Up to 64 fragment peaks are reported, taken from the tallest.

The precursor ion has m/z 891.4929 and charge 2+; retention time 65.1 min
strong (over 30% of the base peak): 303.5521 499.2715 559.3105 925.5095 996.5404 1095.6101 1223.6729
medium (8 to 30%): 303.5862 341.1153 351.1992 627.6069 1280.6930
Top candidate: GGRVEIEAIAVQGPLTTA
Estimated confidence: 90%
Other contenders: none
PTMs: none
Formula: C77H132N22O26
Calculated monoisotopic mass: 1780.9683 Da
Error: +1.6 ppm
Protein: 2-iminobutanoate/2-iminopropanoate deaminase (RIDA, Q3T114)
Location: 118-135
Organism: Bos taurus
Cleavage: one end was not made by the enzyme
Ion assignments: 499.2715 b5; 559.3105 y6; 925.5095 b9; 996.5404 b10; 1095.6101 b11; 1223.6729 b12; 1280.6930 b13

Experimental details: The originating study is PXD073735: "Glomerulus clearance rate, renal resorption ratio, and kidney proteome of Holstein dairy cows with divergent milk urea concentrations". The sample was obtained from Bos taurus. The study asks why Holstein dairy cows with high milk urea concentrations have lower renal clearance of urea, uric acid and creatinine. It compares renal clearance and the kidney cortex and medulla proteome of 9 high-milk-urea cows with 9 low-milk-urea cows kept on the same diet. Recorded for this sample: strain: German Holstein; material: kidney cortex and medulla; medium: total mixed ration, 15% crude protein. The digestion used trypsin. The instrument was Q Exactive HF.